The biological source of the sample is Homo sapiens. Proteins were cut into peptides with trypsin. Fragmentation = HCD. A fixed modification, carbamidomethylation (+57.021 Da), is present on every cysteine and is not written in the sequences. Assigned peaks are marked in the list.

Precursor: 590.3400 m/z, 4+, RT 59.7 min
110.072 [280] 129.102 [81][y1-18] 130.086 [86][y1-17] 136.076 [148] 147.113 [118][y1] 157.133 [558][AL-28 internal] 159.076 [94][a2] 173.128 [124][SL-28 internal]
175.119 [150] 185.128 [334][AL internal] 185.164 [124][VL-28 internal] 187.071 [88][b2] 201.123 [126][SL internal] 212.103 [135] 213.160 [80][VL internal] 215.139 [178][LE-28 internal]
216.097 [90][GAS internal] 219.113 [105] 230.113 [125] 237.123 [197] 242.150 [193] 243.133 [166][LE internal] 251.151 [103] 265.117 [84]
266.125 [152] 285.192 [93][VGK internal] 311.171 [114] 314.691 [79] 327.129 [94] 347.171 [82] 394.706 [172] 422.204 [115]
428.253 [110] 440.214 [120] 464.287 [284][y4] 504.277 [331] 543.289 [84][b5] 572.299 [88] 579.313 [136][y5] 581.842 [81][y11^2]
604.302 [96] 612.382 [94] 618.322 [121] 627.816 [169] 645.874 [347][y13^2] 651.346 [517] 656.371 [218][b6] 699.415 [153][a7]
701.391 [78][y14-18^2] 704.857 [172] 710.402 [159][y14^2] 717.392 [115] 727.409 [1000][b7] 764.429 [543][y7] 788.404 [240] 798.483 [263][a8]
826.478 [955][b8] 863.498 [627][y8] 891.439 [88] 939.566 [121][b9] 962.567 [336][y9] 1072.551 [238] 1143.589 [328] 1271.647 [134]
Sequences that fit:
* DALRSLAVLEGASLVVGKDGFIK	99%
Matched intensity: 59%
Bond coverage: 14 of 22
Stretches of unproven order: D1-A2, L3-S5, G11-A12, S13-L14, G17-K18, G20-I22